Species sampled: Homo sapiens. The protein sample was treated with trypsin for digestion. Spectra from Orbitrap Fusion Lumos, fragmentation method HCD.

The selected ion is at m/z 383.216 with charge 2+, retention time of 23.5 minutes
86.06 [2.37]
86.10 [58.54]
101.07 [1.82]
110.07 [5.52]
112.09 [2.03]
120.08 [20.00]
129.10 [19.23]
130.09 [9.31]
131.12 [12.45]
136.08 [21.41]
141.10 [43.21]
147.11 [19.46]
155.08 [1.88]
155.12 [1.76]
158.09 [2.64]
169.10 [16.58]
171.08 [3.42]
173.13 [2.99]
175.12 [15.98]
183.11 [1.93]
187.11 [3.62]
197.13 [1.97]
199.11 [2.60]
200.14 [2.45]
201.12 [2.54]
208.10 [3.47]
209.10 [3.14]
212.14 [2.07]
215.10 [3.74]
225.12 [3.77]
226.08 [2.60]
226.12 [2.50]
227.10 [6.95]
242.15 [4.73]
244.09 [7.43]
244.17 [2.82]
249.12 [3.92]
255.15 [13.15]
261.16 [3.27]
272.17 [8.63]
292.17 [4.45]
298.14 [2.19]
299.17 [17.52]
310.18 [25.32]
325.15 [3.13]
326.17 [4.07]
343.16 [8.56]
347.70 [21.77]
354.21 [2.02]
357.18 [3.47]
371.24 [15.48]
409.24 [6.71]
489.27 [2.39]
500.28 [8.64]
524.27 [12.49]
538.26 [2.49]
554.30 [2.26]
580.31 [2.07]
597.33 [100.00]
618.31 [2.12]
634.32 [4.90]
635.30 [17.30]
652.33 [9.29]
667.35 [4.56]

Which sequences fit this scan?
APPEVPR
Estimated probability: 99%

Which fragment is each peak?
y1	175.12
y2	272.17
y3	371.24
y4	500.28
y5	597.33
y5^2	299.17
y6^2	347.70
b2	169.10
y1-NH3	158.09
y2-NH3	255.15
y3-NH3	354.21
y5-NH3	580.31
a2	141.10
internal-VP	197.13
internal-PE-CO	199.11
internal-PE	227.10
internal-PEV	326.17
Imm-R-NH3	112.09

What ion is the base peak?
The ion observed at m/z 597.33 is y5. It represents the last 5 residues (PEVPR), charge 1+.

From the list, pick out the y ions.
y1, y2, y3, y4, y5 and y6.